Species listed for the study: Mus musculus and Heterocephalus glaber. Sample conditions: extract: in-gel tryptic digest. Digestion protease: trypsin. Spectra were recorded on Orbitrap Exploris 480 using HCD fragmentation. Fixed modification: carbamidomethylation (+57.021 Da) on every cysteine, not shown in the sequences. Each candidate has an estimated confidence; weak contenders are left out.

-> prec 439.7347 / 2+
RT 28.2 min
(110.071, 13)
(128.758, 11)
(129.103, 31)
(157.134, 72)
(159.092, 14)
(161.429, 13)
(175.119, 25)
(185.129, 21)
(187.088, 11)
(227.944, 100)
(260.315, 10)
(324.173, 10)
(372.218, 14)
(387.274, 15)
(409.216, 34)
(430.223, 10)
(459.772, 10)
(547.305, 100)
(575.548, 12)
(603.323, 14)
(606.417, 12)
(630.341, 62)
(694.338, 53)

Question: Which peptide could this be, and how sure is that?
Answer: ALM(ox)CVLR
Match confidence: 0.98

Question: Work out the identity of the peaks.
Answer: 157.13: a2, 175.12: y1, 185.13: b2, 387.27: y3, 547.31: y4, 630.34: y5-CH4SO, 694.34: y5

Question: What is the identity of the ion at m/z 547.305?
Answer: m/z 547.305 is labelled y4, which refers to the last 4 residues (CVLR), charge 1+.

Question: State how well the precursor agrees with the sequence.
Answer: A theoretical m/z of 439.7330 puts the error at +3.9 ppm.